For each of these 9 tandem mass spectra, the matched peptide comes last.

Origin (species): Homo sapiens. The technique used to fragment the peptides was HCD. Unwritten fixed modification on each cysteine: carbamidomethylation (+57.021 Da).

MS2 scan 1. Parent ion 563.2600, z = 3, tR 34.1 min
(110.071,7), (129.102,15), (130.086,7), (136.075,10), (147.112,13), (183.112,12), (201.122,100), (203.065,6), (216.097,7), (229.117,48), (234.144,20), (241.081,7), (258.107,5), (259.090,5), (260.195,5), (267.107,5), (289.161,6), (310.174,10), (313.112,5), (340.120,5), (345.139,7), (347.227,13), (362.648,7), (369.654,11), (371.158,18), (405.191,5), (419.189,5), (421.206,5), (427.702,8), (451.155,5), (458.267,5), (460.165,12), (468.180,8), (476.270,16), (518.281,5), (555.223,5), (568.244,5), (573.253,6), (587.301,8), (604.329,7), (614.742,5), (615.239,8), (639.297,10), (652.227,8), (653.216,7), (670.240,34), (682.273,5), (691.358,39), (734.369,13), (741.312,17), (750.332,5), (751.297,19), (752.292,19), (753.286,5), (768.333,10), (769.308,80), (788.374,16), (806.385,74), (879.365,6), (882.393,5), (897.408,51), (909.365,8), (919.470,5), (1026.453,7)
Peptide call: SNEHSDVIDSQELSK
P(correct): 0.99
Other possibilities: n/a
PTMs: none
Calculated monoisotopic mass: 1686.7697 Da
Species: Homo sapiens
Labelled peaks: y1 = 147.112 | y2 = 234.144 | y3 = 347.227 | y4 = 476.270 | y5 = 604.329 | y6 = 691.358 | y7 = 806.385 | y8 = 919.470 | b4 = 468.180 | b6 = 670.240 | b7 = 769.308 | b8 = 882.393 | y1-H2O = 129.102 | y1-NH3 = 130.086 | y5-NH3 = 587.301 | y7-H2O = 788.374 | b3-H2O = 313.112 | b4-NH3 = 451.155 | b6-H2O = 652.227 | b6-NH3 = 653.216 | b7-H2O = 751.297 | a7 = 741.312 | int LS-H2O = 183.112 | int LS = 201.122 | int SD = 203.065 | int SQ = 216.097 | int ID = 229.117 | int QE = 258.107 | int EH = 267.107 | int SQE = 345.139 | int DSQE = 460.165 | imm(H) = 110.071

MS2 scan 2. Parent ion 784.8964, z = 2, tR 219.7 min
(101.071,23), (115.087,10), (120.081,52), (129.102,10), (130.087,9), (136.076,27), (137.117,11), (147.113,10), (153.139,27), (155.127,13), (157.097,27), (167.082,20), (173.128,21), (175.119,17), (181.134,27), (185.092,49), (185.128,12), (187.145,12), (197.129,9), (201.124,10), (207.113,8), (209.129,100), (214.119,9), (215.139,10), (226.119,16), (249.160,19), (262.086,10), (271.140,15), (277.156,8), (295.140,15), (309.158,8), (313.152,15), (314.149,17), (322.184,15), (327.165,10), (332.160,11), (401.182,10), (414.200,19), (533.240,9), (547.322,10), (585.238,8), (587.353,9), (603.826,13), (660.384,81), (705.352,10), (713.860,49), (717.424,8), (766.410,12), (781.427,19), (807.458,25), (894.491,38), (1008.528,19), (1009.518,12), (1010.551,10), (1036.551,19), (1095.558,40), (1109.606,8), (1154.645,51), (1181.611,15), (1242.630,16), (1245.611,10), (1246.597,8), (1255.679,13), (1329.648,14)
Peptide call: AAPSFSNSFPQIFR
P(correct): 0.99
Other possibilities: n/a
PTMs: none
Calculated monoisotopic mass: 1567.7783 Da
Species: Homo sapiens
Labelled peaks: y1 = 175.119 | y5 = 660.384 | y6 = 807.458 | y7 = 894.491 | y8 = 1008.528 | y9 = 1095.558 | y10 = 1242.630 | y12++ = 713.860 | b4 = 327.165 | y12-NH3++ = 705.352 | b4-H2O = 309.158 | a2 = 115.087 | int PSF-H2O = 314.149 | int PSF = 332.160 | int PSFSN = 533.240 | imm(Q) = 101.071 | imm(F) = 120.081

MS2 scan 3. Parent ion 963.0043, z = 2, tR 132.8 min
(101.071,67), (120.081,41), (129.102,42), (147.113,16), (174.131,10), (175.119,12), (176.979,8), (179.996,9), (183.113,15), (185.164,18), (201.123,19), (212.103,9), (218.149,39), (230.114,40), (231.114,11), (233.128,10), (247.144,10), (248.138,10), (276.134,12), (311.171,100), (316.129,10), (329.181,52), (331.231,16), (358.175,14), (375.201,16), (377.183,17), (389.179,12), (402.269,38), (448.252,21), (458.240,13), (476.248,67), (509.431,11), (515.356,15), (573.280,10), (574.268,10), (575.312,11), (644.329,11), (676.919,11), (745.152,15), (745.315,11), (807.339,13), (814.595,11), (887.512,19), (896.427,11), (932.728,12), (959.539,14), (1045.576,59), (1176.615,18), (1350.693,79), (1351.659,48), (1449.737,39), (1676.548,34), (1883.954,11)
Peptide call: VTQFVSSMSASADVLALAK
P(correct): 0.99
Other possibilities: n/a
PTMs: none
Calculated monoisotopic mass: 1923.9976 Da
Labelled peaks: y1 = 147.113 | y2 = 218.149 | y3 = 331.231 | y4 = 402.269 | y5 = 515.356 | y9 = 887.512 | y11 = 1045.576 | y12 = 1176.615 | y14 = 1350.693 | y15 = 1449.737 | b2 = 201.123 | b3 = 329.181 | b4 = 476.248 | b5 = 575.312 | y1-H2O = 129.102 | b2-H2O = 183.113 | b3-H2O = 311.171 | b4-H2O = 458.240 | b6-H2O = 644.329 | a4 = 448.252 | int TQ-H2O = 212.103 | int TQ = 230.114 | int FV = 247.144 | int QF-CO = 248.138 | int QF = 276.134 | int QFV = 375.201 | int TQF = 377.183 | imm(Q) = 101.071 | imm(F) = 120.081

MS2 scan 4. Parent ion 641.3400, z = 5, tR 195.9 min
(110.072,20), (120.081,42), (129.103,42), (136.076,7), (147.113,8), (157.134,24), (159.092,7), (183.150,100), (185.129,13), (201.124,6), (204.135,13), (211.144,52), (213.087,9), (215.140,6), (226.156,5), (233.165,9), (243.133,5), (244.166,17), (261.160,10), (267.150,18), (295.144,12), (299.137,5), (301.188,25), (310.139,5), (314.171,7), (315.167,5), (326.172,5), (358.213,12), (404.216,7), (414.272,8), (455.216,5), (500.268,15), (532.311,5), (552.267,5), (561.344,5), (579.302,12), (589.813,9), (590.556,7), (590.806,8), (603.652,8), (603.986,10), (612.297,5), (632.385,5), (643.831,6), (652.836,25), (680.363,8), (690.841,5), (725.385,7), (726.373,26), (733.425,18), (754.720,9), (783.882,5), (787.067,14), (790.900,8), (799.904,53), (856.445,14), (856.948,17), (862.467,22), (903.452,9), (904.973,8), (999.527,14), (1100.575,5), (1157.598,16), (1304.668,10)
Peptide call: [Carbamyl]-IADGAVKPPPNKYPIFFFGTHETAFLGPK
P(correct): 0.90
Other possibilities: n/a
PTMs: carbamylation on the N-terminus
Calculated monoisotopic mass: 3201.6651 Da
Species: Homo sapiens
Labelled peaks: y1 = 147.113 | y2 = 244.166 | y3 = 301.188 | y4 = 414.272 | y5 = 561.344 | y7 = 733.425 | y8 = 862.467 | y9 = 999.527 | y9++ = 500.268 | y10 = 1100.575 | y11 = 1157.598 | y11++ = 579.302 | y12 = 1304.668 | y12++ = 652.836 | y13++ = 726.373 | y14++ = 799.904 | y15++ = 856.445 | y16++ = 904.973 | y16+++ = 603.652 | y2-H2O = 226.156 | y7-H2O++ = 358.213 | y12-H2O++ = 643.831 | y14-H2O++ = 790.900 | a1 = 129.103 | a3 = 315.167 | int PI-CO = 183.150 | int PI = 211.144 | int IF-CO = 233.165 | int IF = 261.160 | int FF-CO = 267.150 | int FF = 295.144 | imm(H) = 110.072 | imm(F) = 120.081 | imm(Y) = 136.076 | y16+++ isotope = 603.986 | y15++ isotope = 856.948

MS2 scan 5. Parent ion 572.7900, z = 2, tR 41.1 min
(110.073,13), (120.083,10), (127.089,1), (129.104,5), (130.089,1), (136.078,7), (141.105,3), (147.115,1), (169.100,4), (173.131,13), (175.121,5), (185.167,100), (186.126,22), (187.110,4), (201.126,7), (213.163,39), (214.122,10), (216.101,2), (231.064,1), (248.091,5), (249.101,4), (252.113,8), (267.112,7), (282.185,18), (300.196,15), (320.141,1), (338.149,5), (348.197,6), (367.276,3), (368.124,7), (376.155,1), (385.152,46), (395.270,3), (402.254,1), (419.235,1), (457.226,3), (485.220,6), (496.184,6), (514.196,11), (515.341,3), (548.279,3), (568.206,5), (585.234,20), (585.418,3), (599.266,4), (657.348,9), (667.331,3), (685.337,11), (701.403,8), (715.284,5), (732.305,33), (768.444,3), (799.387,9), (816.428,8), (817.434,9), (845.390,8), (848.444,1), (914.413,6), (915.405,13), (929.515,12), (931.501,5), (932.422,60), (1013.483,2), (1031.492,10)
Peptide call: IVSLFAEHND
P(correct): 0.99
Other possibilities: n/a
PTMs: none
Calculated monoisotopic mass: 1143.5560 Da
Labelled peaks: y2 = 248.091 | y3 = 385.152 | y4 = 514.196 | y5 = 585.234 | y6 = 732.305 | y7 = 845.390 | y8 = 932.422 | y9 = 1031.492 | b2 = 213.163 | b3 = 300.196 | y2-NH3 = 231.064 | y3-NH3 = 368.124 | y4-H2O = 496.184 | y5-NH3 = 568.206 | y6-NH3 = 715.284 | y8-H2O = 914.413 | y8-NH3 = 915.405 | y9-H2O = 1013.483 | b3-H2O = 282.185 | b4-H2O = 395.270 | a2 = 185.167 | int VS-H2O = 169.100 | int SL-CO = 173.131 | int VS = 187.110 | int SL = 201.126 | int EH-H2O = 249.101 | int HN = 252.113 | int EH = 267.112 | int AEH-H2O = 320.141 | int AEH = 338.149 | int SLF = 348.197 | int SLFA = 419.235 | int FAEH = 485.220 | imm(H) = 110.073 | imm(F) = 120.083

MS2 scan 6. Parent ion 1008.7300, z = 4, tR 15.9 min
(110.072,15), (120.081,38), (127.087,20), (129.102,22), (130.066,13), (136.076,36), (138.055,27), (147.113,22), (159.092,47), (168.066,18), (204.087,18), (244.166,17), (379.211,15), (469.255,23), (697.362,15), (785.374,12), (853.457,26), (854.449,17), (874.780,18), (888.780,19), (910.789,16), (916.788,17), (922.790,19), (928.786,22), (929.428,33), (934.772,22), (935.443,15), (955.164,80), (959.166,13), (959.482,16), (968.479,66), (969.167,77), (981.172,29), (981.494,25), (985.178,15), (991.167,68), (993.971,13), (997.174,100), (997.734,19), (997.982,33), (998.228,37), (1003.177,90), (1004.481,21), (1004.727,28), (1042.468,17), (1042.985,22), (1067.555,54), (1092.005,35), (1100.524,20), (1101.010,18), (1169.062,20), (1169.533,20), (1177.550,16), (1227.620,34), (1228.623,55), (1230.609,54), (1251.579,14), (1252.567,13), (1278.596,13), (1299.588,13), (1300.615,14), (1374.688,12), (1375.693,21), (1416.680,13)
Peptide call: SRTPEVTCVVVDVSQEDPEVQFNWYVDGVEVHNAK
P(correct): 0.90
Other possibilities: n/a
PTMs: only the fixed ones
Calculated monoisotopic mass: 4030.9007 Da
Species: Homo sapiens
Labelled peaks: y1 = 147.113 | y4 = 469.255 | y6 = 697.362 | y8 = 853.457 | y9 = 968.479 | y10 = 1067.555 | y11 = 1230.609 | y12 = 1416.680 | y24+++ = 935.443 | b11 = 1228.623 | b22++ = 1251.579 | y1-H2O = 129.102 | b21-H2O++ = 1169.062 | b21-NH3++ = 1169.533 | b23-H2O++ = 1299.588 | p-NH3++++ = 1004.481 | imm(H) = 110.072 | imm(F) = 120.081 | imm(Y) = 136.076 | imm(W) = 159.092 | p-NH3++++ isotope = 1004.727

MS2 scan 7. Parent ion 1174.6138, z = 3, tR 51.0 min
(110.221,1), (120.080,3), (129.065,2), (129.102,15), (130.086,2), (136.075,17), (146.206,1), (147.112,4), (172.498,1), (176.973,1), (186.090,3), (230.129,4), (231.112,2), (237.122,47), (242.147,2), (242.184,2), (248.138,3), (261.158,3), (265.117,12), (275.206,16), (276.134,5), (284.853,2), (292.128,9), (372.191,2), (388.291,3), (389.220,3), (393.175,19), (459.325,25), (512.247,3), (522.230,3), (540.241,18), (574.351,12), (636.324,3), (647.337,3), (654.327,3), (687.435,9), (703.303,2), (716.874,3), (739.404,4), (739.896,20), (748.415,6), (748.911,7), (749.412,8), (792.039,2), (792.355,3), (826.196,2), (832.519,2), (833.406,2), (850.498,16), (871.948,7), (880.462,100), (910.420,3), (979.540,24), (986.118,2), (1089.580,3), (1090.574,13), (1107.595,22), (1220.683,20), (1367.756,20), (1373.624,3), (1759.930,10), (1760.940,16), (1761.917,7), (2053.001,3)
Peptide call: [Acetyl]-DAYELKIANKLFGEKTYQFLQEYLDAIKK
P(correct): 0.90
Other possibilities: n/a
PTMs: acetylation on the N-terminus
Calculated monoisotopic mass: 3520.8494 Da
Species: Homo sapiens
Labelled peaks: y1 = 147.112 | y2 = 275.206 | y3 = 388.291 | y4 = 459.325 | y5 = 574.351 | y6 = 687.435 | y7 = 850.498 | y8 = 979.540 | y9 = 1107.595 | y10 = 1220.683 | y11 = 1367.756 | y12++ = 748.415 | y14 = 1759.930 | y14++ = 880.462 | y1-H2O = 129.102 | y1-NH3 = 130.086 | y9-H2O = 1089.580 | y9-NH3 = 1090.574 | y12-H2O++ = 739.404 | y12-NH3++ = 739.896 | y14-NH3++ = 871.948 | int TY-CO = 237.122 | int LQ = 242.147 | int LK = 242.184 | int QF-CO = 248.138 | int LF = 261.158 | int TY = 265.117 | int QF = 276.134 | int YQ = 292.128 | int QFL = 389.220 | int TYQ = 393.175 | int TYQF = 540.241 | imm(F) = 120.080 | imm(Y) = 136.075 | y12++ isotope = 748.911 | y12++ 2nd isotope = 749.412 | y14 isotope = 1760.940

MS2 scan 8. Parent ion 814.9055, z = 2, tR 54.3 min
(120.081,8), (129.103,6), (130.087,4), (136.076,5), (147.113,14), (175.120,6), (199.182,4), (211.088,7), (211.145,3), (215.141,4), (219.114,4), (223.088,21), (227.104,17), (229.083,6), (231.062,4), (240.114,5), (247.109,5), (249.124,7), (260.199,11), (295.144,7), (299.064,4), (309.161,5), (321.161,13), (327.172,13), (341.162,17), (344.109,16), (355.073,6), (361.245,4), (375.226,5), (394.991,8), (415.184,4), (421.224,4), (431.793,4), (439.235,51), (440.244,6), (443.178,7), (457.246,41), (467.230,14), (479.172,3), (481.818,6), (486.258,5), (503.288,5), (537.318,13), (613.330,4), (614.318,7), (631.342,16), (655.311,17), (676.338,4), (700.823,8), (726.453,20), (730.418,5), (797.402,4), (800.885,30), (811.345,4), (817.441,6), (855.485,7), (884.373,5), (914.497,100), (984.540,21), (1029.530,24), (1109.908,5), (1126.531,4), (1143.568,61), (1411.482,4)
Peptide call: [Acetyl]-RTWNDPSVQQDIK
P(correct): 0.99
Other possibilities: n/a
PTMs: acetylation on the N-terminus
Calculated monoisotopic mass: 1627.7954 Da
Species: Homo sapiens
Labelled peaks: y1 = 147.113 | y2 = 260.199 | y3 = 375.226 | y4 = 503.288 | y5 = 631.342 | y6 = 730.418 | y7 = 817.441 | y8 = 914.497 | y9 = 1029.530 | y10 = 1143.568 | b9 = 1126.531 | y1-H2O = 129.103 | y1-NH3 = 130.087 | y4-NH3 = 486.258 | y5-H2O = 613.330 | y5-NH3 = 614.318 | int PSVQQD = 655.311

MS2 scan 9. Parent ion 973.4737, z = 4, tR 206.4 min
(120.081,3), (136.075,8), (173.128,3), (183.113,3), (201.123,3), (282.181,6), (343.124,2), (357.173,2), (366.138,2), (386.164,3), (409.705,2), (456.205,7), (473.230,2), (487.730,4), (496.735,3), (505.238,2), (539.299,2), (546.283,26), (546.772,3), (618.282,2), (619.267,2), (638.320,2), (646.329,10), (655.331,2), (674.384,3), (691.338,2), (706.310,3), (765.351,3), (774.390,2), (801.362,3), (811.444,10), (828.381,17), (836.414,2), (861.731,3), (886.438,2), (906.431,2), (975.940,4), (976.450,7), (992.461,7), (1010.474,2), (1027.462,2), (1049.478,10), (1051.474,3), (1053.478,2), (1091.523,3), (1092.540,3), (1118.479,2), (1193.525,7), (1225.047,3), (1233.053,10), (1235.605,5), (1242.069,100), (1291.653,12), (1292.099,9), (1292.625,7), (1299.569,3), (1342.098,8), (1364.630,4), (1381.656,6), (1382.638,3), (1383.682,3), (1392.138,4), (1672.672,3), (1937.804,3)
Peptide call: QSSGLYSLSSVVTVPSSNFGTQTYTCNVDHKPSNTK
P(correct): 0.90
Other possibilities: n/a
PTMs: only the fixed ones
Calculated monoisotopic mass: 3889.8429 Da
Species: Homo sapiens
Labelled peaks: y5 = 546.283 | y6 = 674.384 | y7 = 811.444 | y17++ = 975.940 | y18++ = 1049.478 | y21++ = 1193.525 | y22++ = 1242.069 | y22+++ = 828.381 | y24++ = 1342.098 | b5 = 473.230 | b8 = 836.414 | b10 = 1010.474 | y12-H2O = 1382.638 | y22-H2O++ = 1233.053 | b4-NH3 = 343.124 | b5-NH3 = 456.205 | b6-H2O = 618.282 | b6-NH3 = 619.267 | b7-NH3 = 706.310 | b9-NH3 = 906.431 | b10-H2O = 992.461 | b11-H2O = 1091.523 | b11-NH3 = 1092.540 | b13-H2O = 1291.653 | b13-NH3 = 1292.625 | int SL-CO = 173.128 | int SL-H2O = 183.113 | int SL = 201.123 | int PSSN = 386.164 | imm(F) = 120.081 | imm(Y) = 136.075 | y17++ isotope = 976.450